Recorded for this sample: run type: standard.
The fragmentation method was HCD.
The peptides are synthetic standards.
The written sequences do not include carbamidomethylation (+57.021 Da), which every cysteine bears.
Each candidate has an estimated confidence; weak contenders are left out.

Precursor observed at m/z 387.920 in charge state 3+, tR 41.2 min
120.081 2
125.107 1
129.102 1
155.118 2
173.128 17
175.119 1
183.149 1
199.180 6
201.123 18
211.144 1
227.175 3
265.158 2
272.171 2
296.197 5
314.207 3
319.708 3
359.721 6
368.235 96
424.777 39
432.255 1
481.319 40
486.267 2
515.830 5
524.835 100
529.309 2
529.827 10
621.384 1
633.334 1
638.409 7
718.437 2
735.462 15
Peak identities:
y(1)+ +R 175.12
y(2)+ +P 272.17
y(5)+ +PLR 638.41
y(5)++ 319.71
y(6)+ +P 735.46
y(6)++ 368.24
y(7)++ +L 424.78
y(8)++ +I 481.32
y(9)++ +S 524.84
b(2)+ +LS 201.12
b(3)+ +I 314.21
y(5)-NH3+ 621.38
y(6)-NH3+ 718.44
y(6)-NH3++ 359.72
y(9)-H2O++ 515.83
b(3)-H2O+ 296.20
a(2)+ 173.13
LP-CO internal 183.15
IL-CO internal 199.18
LP internal 211.14
IL internal 227.18
Peptide candidates:
1. LSILPPLRPR (near certain, 99%)
Monoisotopic mass: 1160.7394 Da
Intensity explained: 94%
Neutral mass: 1160.738 Da
Order not fixed by the main ion series: P6-R8